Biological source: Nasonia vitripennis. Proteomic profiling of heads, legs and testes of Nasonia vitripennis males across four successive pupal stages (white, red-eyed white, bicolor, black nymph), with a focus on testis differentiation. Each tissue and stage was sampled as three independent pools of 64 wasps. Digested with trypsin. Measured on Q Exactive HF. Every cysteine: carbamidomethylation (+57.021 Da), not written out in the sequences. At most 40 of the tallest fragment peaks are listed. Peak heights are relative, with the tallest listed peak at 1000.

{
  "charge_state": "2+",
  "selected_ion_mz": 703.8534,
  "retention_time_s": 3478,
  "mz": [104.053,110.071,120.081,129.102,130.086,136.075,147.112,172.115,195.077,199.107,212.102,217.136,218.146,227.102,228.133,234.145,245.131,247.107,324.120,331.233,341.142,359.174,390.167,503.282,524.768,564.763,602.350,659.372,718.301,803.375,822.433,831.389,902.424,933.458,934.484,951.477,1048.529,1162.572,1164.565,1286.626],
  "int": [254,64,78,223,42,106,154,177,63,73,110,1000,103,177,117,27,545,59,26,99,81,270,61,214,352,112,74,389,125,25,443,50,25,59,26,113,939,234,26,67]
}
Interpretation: MLNPEYGVGDIAK
P(correct): 0.99
Competing matches: none close
Mass error: +0.8 ppm
Share of listed intensity explained: 87%
Bonds covered: 10 of 12
Precursor neutral mass: 1405.692 Da
Order not fixed by the main ion series: M1-L2, G9-D10
Peak labels: 104.053 -> imm(M); 129.102 -> y1-H2O; 130.086 -> y1-NH3; 136.075 -> imm(Y); 147.112 -> y1; 199.107 -> int(PE-CO); 212.102 -> int(NP); 217.136 -> a2; 218.146 -> y2; 227.102 -> int(PE); 228.133 -> int(LN); 245.131 -> b2; 331.233 -> y3; 341.142 -> int(NPE); 359.174 -> b3; 390.167 -> int(PEY); 503.282 -> y5; 524.768 -> y10^2; 602.350 -> y6; 659.372 -> y7; 822.433 -> y8; 933.458 -> y9-H2O; 951.477 -> y9; 1048.529 -> y10; 1162.572 -> y11